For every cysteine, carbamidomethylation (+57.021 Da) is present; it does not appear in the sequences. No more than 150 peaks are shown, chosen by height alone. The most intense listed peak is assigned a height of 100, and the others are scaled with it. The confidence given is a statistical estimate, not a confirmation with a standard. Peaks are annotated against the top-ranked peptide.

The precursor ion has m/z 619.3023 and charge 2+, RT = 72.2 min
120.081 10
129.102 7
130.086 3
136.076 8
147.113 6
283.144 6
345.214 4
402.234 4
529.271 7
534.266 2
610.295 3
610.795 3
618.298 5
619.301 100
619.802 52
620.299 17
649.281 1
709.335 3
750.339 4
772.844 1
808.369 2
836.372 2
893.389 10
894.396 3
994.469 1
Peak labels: [(147.113, "y1 +K"), (345.214, "y3 +PT"), (402.234, "y4 +G"), (709.335, "y6 +CF"), (994.469, "y9 +GLD"), (529.271, "b5"), (836.372, "b7 +CF"), (893.389, "b8 +G"), (129.102, "y1-H2O"), (130.086, "y1-NH3"), (610.295, "precursor-H2O^2+"), (619.301, "precursor^2+"), (120.081, "imm F"), (610.795, "precursor-H2O^2+ 13C"), (619.802, "precursor^2+ 13C"), (620.299, "precursor^2+ 13C2"), (894.396, "b8 13C")]
Putative peptide: SRGLDCFGPTK [very high]
Matched intensity: 89%; Backbone bonds with an ion: 5 of 10; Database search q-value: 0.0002; Organism: Pseudomonas putida; Order not fixed by the main ion series: S1-R2, G3-D5, C6-F7, P9-T10

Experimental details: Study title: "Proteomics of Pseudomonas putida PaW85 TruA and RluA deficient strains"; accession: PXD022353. Organism(s): Pseudomonas putida KT2440. The sample: strain: PaW85 (KT2440 isogenic); material: whole cells; genotype: wild type; medium: M9 glucose + casamino acids; time: mid-log phase. Enzymatic digestion was performed using trypsin. The instrument in this experiment was LTQ Orbitrap XL.